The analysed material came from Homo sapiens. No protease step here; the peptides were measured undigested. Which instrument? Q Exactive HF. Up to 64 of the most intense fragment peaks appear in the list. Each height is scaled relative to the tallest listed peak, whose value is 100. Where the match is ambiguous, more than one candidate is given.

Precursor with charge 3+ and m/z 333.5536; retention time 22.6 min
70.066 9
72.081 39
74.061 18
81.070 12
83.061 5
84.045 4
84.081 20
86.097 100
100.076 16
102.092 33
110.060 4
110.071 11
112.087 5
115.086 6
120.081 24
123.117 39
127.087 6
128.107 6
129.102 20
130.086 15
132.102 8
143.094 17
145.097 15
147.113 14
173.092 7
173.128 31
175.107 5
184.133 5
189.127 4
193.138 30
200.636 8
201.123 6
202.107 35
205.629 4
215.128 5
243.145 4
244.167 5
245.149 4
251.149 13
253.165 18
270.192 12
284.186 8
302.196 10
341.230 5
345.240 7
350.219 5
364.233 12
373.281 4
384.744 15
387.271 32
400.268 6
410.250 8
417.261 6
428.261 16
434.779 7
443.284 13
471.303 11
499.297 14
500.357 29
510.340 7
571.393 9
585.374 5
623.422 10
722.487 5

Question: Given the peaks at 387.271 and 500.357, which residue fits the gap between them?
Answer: The peaks are 113.086 apart, matching leucine or isoleucine (L/I) with residue mass 113.084.

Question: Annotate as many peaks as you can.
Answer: Imm-V = 72.081; Imm-L/I = 86.097; Imm-R-NH3 = 112.087; b2-NH3²⁺ = 127.087; y1 = 132.102; b4-H2O²⁺ = 205.629; b2-NH3 = 253.165; b2 = 270.192; b3 = 341.230; b7²⁺ = 384.744; y3 = 387.271; a4 = 400.268; b4-H2O = 410.250; b4 = 428.261; y8²⁺ = 443.284; a5 = 471.303; b5 = 499.297; y4 = 500.357; y5 = 571.393

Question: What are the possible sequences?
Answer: IRASALRVL, 0.99